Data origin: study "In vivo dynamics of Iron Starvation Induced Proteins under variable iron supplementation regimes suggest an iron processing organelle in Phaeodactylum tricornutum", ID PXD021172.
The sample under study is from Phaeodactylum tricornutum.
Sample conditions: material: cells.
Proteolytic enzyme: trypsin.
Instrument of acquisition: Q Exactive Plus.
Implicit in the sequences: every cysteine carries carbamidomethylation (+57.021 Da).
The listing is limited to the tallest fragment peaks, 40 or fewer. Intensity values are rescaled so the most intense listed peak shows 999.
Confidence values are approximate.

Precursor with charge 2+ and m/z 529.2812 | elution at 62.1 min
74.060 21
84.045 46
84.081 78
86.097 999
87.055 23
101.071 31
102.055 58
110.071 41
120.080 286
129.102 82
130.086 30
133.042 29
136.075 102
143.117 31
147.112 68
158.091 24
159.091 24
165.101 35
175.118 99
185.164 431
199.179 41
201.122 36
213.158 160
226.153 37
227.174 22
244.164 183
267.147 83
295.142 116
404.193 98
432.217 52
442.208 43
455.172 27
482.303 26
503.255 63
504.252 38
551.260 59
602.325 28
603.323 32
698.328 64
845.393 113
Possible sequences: {"IVFFFCPK": 0.99}
Calculated mass: 1056.5467 Da
Intensity explained: 77%
Backbone bonds with an ion: 6 of 7
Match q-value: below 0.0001
Species: Phaeodactylum tricornutum
Observed mass: 1056.548 Da
Stretches of unproven order: I1-V2
Marked peaks: 147.11 (y1 +K), 244.16 (y2 +P), 404.19 (y3 +C), 551.26 (y4 +F), 698.33 (y5 +F), 845.39 (y6 +F), 213.16 (b2 +IV), 129.10 (y1-18), 130.09 (y1-17), 226.15 (y2-18), 185.16 (a2), 267.15 (int(FF-28)), 295.14 (int(FF)), 442.21 (int(FFF)), 455.17 (int(FFC)), 84.08 (imm. K-17), 86.10 (imm. L/I), 120.08 (imm. F), 133.04 (imm. C(cam))